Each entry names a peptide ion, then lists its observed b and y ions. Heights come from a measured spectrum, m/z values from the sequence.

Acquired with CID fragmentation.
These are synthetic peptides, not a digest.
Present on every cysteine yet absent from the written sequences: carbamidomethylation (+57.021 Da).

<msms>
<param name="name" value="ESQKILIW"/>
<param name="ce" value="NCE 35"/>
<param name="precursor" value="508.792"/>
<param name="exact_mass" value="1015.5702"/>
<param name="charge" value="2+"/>
<ms2>
  <pt mz="205.10" intensity="100" label="y1"/>
  <pt mz="217.08" intensity="1" label="b2"/>
  <pt mz="237.12" intensity="1" label="b4(2+)"/>
  <pt mz="318.18" intensity="63" label="y2"/>
  <pt mz="336.73" intensity="1" label="y5(2+)"/>
  <pt mz="345.14" intensity="1" label="b3"/>
  <pt mz="350.21" intensity="1" label="b6(2+)"/>
  <pt mz="400.76" intensity="1" label="y6(2+)"/>
  <pt mz="406.75" intensity="4" label="b7(2+)"/>
  <pt mz="431.27" intensity="14" label="y3"/>
  <pt mz="444.27" intensity="1" label="y7(2+)"/>
  <pt mz="473.24" intensity="2" label="b4"/>
  <pt mz="544.35" intensity="9" label="y4"/>
  <pt mz="586.32" intensity="4" label="b5"/>
  <pt mz="672.44" intensity="8" label="y5"/>
  <pt mz="699.40" intensity="18" label="b6"/>
  <pt mz="800.50" intensity="4" label="y6"/>
  <pt mz="812.49" intensity="69" label="b7"/>
  <pt mz="887.53" intensity="1" label="y7"/>
</ms2>
</msms>

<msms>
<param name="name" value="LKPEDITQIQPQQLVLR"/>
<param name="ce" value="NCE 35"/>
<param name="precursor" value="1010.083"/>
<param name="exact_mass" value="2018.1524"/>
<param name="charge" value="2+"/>
<ms2>
  <pt mz="288.20" intensity="1" label="y2"/>
  <pt mz="339.24" intensity="1" label="b3"/>
  <pt mz="387.27" intensity="3" label="y3"/>
  <pt mz="463.25" intensity="1" label="b8(2+)"/>
  <pt mz="468.28" intensity="1" label="b4"/>
  <pt mz="491.30" intensity="1" label="y8(2+)"/>
  <pt mz="500.36" intensity="4" label="y4"/>
  <pt mz="583.31" intensity="5" label="b5"/>
  <pt mz="628.41" intensity="3" label="y5"/>
  <pt mz="632.35" intensity="1" label="b11(2+)"/>
  <pt mz="662.39" intensity="1" label="y11(2+)"/>
  <pt mz="696.38" intensity="6" label="b12(2+)"/>
  <pt mz="696.39" intensity="6" label="b6"/>
  <pt mz="718.93" intensity="1" label="y12(2+)"/>
  <pt mz="756.47" intensity="2" label="y6"/>
  <pt mz="760.41" intensity="1" label="b13(2+)"/>
  <pt mz="776.45" intensity="1" label="y13(2+)"/>
  <pt mz="797.44" intensity="18" label="b7"/>
  <pt mz="853.53" intensity="100" label="y7"/>
  <pt mz="866.49" intensity="1" label="b15(2+)"/>
  <pt mz="889.49" intensity="87" label="y15(2+)"/>
  <pt mz="923.03" intensity="1" label="b16(2+)"/>
  <pt mz="925.50" intensity="22" label="b8"/>
  <pt mz="953.54" intensity="7" label="y16(2+)"/>
  <pt mz="981.58" intensity="74" label="y8"/>
  <pt mz="1038.58" intensity="22" label="b9"/>
  <pt mz="1094.67" intensity="34" label="y9"/>
  <pt mz="1166.64" intensity="35" label="b10"/>
  <pt mz="1222.73" intensity="15" label="y10"/>
  <pt mz="1263.69" intensity="1" label="b11"/>
  <pt mz="1323.77" intensity="31" label="y11"/>
  <pt mz="1391.75" intensity="2" label="b12"/>
  <pt mz="1436.86" intensity="13" label="y12"/>
  <pt mz="1519.81" intensity="2" label="b13"/>
  <pt mz="1551.89" intensity="5" label="y13"/>
  <pt mz="1632.90" intensity="2" label="b14"/>
  <pt mz="1680.93" intensity="1" label="y14"/>
  <pt mz="1731.96" intensity="2" label="b15"/>
  <pt mz="1777.98" intensity="8" label="y15"/>
  <pt mz="1845.05" intensity="3" label="b16"/>
</ms2>
</msms>

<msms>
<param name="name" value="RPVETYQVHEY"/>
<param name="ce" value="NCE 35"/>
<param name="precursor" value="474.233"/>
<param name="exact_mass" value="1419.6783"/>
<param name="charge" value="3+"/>
<ms2>
  <pt mz="177.12" intensity="1" label="b3(2+)"/>
  <pt mz="182.08" intensity="24" label="y1"/>
  <pt mz="241.64" intensity="4" label="b4(2+)"/>
  <pt mz="254.16" intensity="12" label="b2"/>
  <pt mz="274.13" intensity="9" label="y4(2+)"/>
  <pt mz="292.16" intensity="12" label="b5(2+)"/>
  <pt mz="311.12" intensity="4" label="y2"/>
  <pt mz="338.16" intensity="24" label="y5(2+)"/>
  <pt mz="353.23" intensity="8" label="b3"/>
  <pt mz="373.70" intensity="59" label="b6(2+)"/>
  <pt mz="419.69" intensity="26" label="y6(2+)"/>
  <pt mz="437.72" intensity="100" label="b7(2+)"/>
  <pt mz="448.18" intensity="30" label="y3"/>
  <pt mz="482.27" intensity="18" label="b4"/>
  <pt mz="487.26" intensity="24" label="b8(2+)"/>
  <pt mz="534.74" intensity="4" label="y8(2+)"/>
  <pt mz="547.25" intensity="88" label="y4"/>
  <pt mz="555.79" intensity="11" label="b9(2+)"/>
  <pt mz="583.32" intensity="33" label="b5"/>
  <pt mz="584.27" intensity="25" label="y9(2+)"/>
  <pt mz="620.31" intensity="13" label="b10(2+)"/>
  <pt mz="632.80" intensity="1" label="y10(2+)"/>
  <pt mz="675.31" intensity="83" label="y5"/>
  <pt mz="746.38" intensity="12" label="b6"/>
  <pt mz="838.37" intensity="6" label="y6"/>
  <pt mz="874.44" intensity="2" label="b7"/>
  <pt mz="939.42" intensity="3" label="y7"/>
</ms2>
</msms>

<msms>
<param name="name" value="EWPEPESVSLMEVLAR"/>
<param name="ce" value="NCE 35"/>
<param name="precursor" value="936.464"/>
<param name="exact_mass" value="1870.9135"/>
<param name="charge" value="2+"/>
<ms2>
  <pt mz="316.13" intensity="3" label="b2"/>
  <pt mz="359.24" intensity="4" label="y3"/>
  <pt mz="413.18" intensity="1" label="b3"/>
  <pt mz="458.31" intensity="2" label="y4"/>
  <pt mz="509.29" intensity="1" label="y9(2+)"/>
  <pt mz="542.22" intensity="2" label="b4"/>
  <pt mz="587.35" intensity="8" label="y5"/>
  <pt mz="617.33" intensity="2" label="y11(2+)"/>
  <pt mz="639.28" intensity="8" label="b5"/>
  <pt mz="665.86" intensity="29" label="y12(2+)"/>
  <pt mz="718.39" intensity="11" label="y6"/>
  <pt mz="730.38" intensity="4" label="y13(2+)"/>
  <pt mz="768.32" intensity="7" label="b6"/>
  <pt mz="778.90" intensity="90" label="y14(2+)"/>
  <pt mz="831.48" intensity="8" label="y7"/>
  <pt mz="855.35" intensity="3" label="b7"/>
  <pt mz="918.51" intensity="100" label="y8"/>
  <pt mz="954.42" intensity="4" label="b8"/>
  <pt mz="1017.58" intensity="5" label="y9"/>
  <pt mz="1041.45" intensity="4" label="b9"/>
  <pt mz="1104.61" intensity="12" label="y10"/>
  <pt mz="1154.54" intensity="5" label="b10"/>
  <pt mz="1233.65" intensity="2" label="y11"/>
  <pt mz="1285.58" intensity="6" label="b11"/>
  <pt mz="1330.70" intensity="45" label="y12"/>
  <pt mz="1414.62" intensity="1" label="b12"/>
  <pt mz="1459.75" intensity="3" label="y13"/>
  <pt mz="1513.69" intensity="1" label="b13"/>
  <pt mz="1556.80" intensity="8" label="y14"/>
  <pt mz="1626.77" intensity="1" label="b14"/>
  <pt mz="1697.81" intensity="1" label="b15"/>
  <pt mz="1742.88" intensity="1" label="y15"/>
</ms2>
</msms>

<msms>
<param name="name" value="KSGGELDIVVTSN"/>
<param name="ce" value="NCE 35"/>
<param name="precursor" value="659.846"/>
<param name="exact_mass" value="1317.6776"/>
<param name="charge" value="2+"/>
<ms2>
  <pt mz="216.13" intensity="1" label="b2"/>
  <pt mz="220.09" intensity="11" label="y2"/>
  <pt mz="273.16" intensity="1" label="b3"/>
  <pt mz="321.14" intensity="31" label="y3"/>
  <pt mz="330.18" intensity="1" label="b4"/>
  <pt mz="344.17" intensity="1" label="b7(2+)"/>
  <pt mz="420.21" intensity="21" label="y4"/>
  <pt mz="450.25" intensity="1" label="b9(2+)"/>
  <pt mz="459.22" intensity="3" label="b5"/>
  <pt mz="499.78" intensity="3" label="b10(2+)"/>
  <pt mz="519.28" intensity="18" label="y5"/>
  <pt mz="550.30" intensity="12" label="b11(2+)"/>
  <pt mz="572.30" intensity="9" label="b6"/>
  <pt mz="593.82" intensity="20" label="b12(2+)"/>
  <pt mz="632.36" intensity="7" label="y6"/>
  <pt mz="687.33" intensity="6" label="b7"/>
  <pt mz="747.39" intensity="4" label="y7"/>
  <pt mz="800.41" intensity="30" label="b8"/>
  <pt mz="860.47" intensity="3" label="y8"/>
  <pt mz="899.48" intensity="53" label="b9"/>
  <pt mz="989.51" intensity="1" label="y9"/>
  <pt mz="998.55" intensity="100" label="b10"/>
  <pt mz="1046.54" intensity="1" label="y10"/>
  <pt mz="1099.60" intensity="34" label="b11"/>
  <pt mz="1103.56" intensity="1" label="y11"/>
  <pt mz="1186.63" intensity="11" label="b12"/>
  <pt mz="1190.59" intensity="2" label="y12"/>
</ms2>
</msms>

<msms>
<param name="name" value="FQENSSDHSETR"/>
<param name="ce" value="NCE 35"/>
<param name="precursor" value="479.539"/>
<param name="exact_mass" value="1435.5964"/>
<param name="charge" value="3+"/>
<ms2>
  <pt mz="175.12" intensity="2" label="y1"/>
  <pt mz="246.62" intensity="1" label="y4(2+)"/>
  <pt mz="276.13" intensity="43" label="b2"/>
  <pt mz="276.17" intensity="43" label="y2"/>
  <pt mz="315.15" intensity="5" label="y5(2+)"/>
  <pt mz="372.67" intensity="3" label="y6(2+)"/>
  <pt mz="405.18" intensity="7" label="b3"/>
  <pt mz="405.21" intensity="7" label="y3"/>
  <pt mz="416.18" intensity="7" label="y7(2+)"/>
  <pt mz="459.70" intensity="18" label="y8(2+)"/>
  <pt mz="473.19" intensity="57" label="b8(2+)"/>
  <pt mz="492.24" intensity="6" label="y4"/>
  <pt mz="516.70" intensity="27" label="b9(2+)"/>
  <pt mz="516.72" intensity="27" label="y9(2+)"/>
  <pt mz="581.23" intensity="100" label="b10(2+)"/>
  <pt mz="581.24" intensity="100" label="y10(2+)"/>
  <pt mz="606.25" intensity="1" label="b5"/>
  <pt mz="629.30" intensity="2" label="y5"/>
  <pt mz="631.75" intensity="1" label="b11(2+)"/>
  <pt mz="645.27" intensity="15" label="y11(2+)"/>
  <pt mz="744.33" intensity="1" label="y6"/>
  <pt mz="808.31" intensity="1" label="b7"/>
  <pt mz="831.36" intensity="1" label="y7"/>
  <pt mz="918.39" intensity="1" label="y8"/>
  <pt mz="1032.40" intensity="1" label="b9"/>
  <pt mz="1032.43" intensity="1" label="y9"/>
</ms2>
</msms>

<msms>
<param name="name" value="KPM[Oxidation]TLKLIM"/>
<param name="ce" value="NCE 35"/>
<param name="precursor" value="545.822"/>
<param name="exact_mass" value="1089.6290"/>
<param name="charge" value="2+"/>
<ms2>
  <pt mz="226.15" intensity="3" label="b2"/>
  <pt mz="263.14" intensity="12" label="y2"/>
  <pt mz="294.16" intensity="1" label="b5(2+)"/>
  <pt mz="309.21" intensity="1" label="y5(2+)"/>
  <pt mz="358.21" intensity="2" label="b6(2+)"/>
  <pt mz="373.19" intensity="3" label="b3"/>
  <pt mz="376.23" intensity="1" label="y3"/>
  <pt mz="414.75" intensity="24" label="b7(2+)"/>
  <pt mz="433.25" intensity="1" label="y7(2+)"/>
  <pt mz="471.30" intensity="100" label="b8(2+)"/>
  <pt mz="474.24" intensity="3" label="b4"/>
  <pt mz="481.77" intensity="17" label="y8(2+)"/>
  <pt mz="504.32" intensity="7" label="y4"/>
  <pt mz="587.32" intensity="9" label="b5"/>
  <pt mz="617.41" intensity="1" label="y5"/>
  <pt mz="715.42" intensity="23" label="b6"/>
  <pt mz="718.45" intensity="2" label="y6"/>
  <pt mz="828.50" intensity="18" label="b7"/>
  <pt mz="865.49" intensity="2" label="y7"/>
  <pt mz="941.59" intensity="4" label="b8"/>
  <pt mz="962.54" intensity="5" label="y8"/>
</ms2>
</msms>

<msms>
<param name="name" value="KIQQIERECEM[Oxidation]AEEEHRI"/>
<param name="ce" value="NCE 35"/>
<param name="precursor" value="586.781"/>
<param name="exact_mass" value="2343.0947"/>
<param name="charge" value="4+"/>
<ms2>
  <pt mz="185.44" intensity="1" label="y4(3+)"/>
  <pt mz="213.13" intensity="11" label="y3(2+)"/>
  <pt mz="228.45" intensity="2" label="y5(3+)"/>
  <pt mz="242.19" intensity="6" label="b2"/>
  <pt mz="271.47" intensity="2" label="y6(3+)"/>
  <pt mz="277.66" intensity="6" label="y4(2+)"/>
  <pt mz="288.20" intensity="14" label="y2"/>
  <pt mz="295.15" intensity="1" label="y7(3+)"/>
  <pt mz="299.52" intensity="1" label="b7(3+)"/>
  <pt mz="306.20" intensity="1" label="b5(2+)"/>
  <pt mz="342.18" intensity="8" label="y5(2+)"/>
  <pt mz="342.53" intensity="8" label="b8(3+)"/>
  <pt mz="344.16" intensity="2" label="y8(3+)"/>
  <pt mz="370.24" intensity="5" label="b3"/>
  <pt mz="387.17" intensity="3" label="y9(3+)"/>
  <pt mz="406.70" intensity="6" label="y6(2+)"/>
  <pt mz="425.26" intensity="46" label="y3"/>
  <pt mz="440.52" intensity="7" label="y10(3+)"/>
  <pt mz="442.22" intensity="10" label="y7(2+)"/>
  <pt mz="448.77" intensity="6" label="b7(2+)"/>
  <pt mz="487.90" intensity="39" label="b11(3+)"/>
  <pt mz="498.30" intensity="7" label="b4"/>
  <pt mz="513.29" intensity="15" label="b8(2+)"/>
  <pt mz="515.73" intensity="7" label="y8(2+)"/>
  <pt mz="535.56" intensity="21" label="y12(3+)"/>
  <pt mz="554.30" intensity="100" label="y4"/>
  <pt mz="554.59" intensity="100" label="b13(3+)"/>
  <pt mz="578.58" intensity="56" label="y13(3+)"/>
  <pt mz="580.26" intensity="1" label="y9(2+)"/>
  <pt mz="593.31" intensity="13" label="b9(2+)"/>
  <pt mz="597.61" intensity="1" label="b14(3+)"/>
  <pt mz="611.39" intensity="4" label="b5"/>
  <pt mz="616.27" intensity="7" label="y14(3+)"/>
  <pt mz="640.62" intensity="4" label="b15(3+)"/>
  <pt mz="657.83" intensity="63" label="b10(2+)"/>
  <pt mz="658.96" intensity="25" label="y15(3+)"/>
  <pt mz="660.27" intensity="8" label="y10(2+)"/>
  <pt mz="683.35" intensity="73" label="y5"/>
  <pt mz="686.31" intensity="16" label="b16(3+)"/>
  <pt mz="701.65" intensity="61" label="y16(3+)"/>
  <pt mz="724.79" intensity="5" label="y11(2+)"/>
  <pt mz="731.34" intensity="66" label="b11(2+)"/>
  <pt mz="738.34" intensity="12" label="b17(3+)"/>
  <pt mz="766.86" intensity="69" label="b12(2+)"/>
  <pt mz="802.84" intensity="4" label="y12(2+)"/>
  <pt mz="812.39" intensity="23" label="y6"/>
  <pt mz="831.38" intensity="39" label="b13(2+)"/>
  <pt mz="867.36" intensity="8" label="y13(2+)"/>
  <pt mz="883.43" intensity="13" label="y7"/>
  <pt mz="895.91" intensity="27" label="b14(2+)"/>
  <pt mz="896.53" intensity="27" label="b7"/>
  <pt mz="923.91" intensity="7" label="y14(2+)"/>
  <pt mz="960.43" intensity="10" label="b15(2+)"/>
  <pt mz="987.94" intensity="15" label="y15(2+)"/>
  <pt mz="1025.57" intensity="2" label="b8"/>
  <pt mz="1030.46" intensity="2" label="y8"/>
  <pt mz="1051.97" intensity="1" label="y16(2+)"/>
  <pt mz="1108.51" intensity="1" label="y17(2+)"/>
  <pt mz="1159.50" intensity="1" label="y9"/>
  <pt mz="1185.60" intensity="1" label="b9"/>
  <pt mz="1314.65" intensity="1" label="b10"/>
  <pt mz="1448.58" intensity="1" label="y11"/>
  <pt mz="1532.72" intensity="1" label="b12"/>
  <pt mz="1661.76" intensity="1" label="b13"/>
</ms2>
</msms>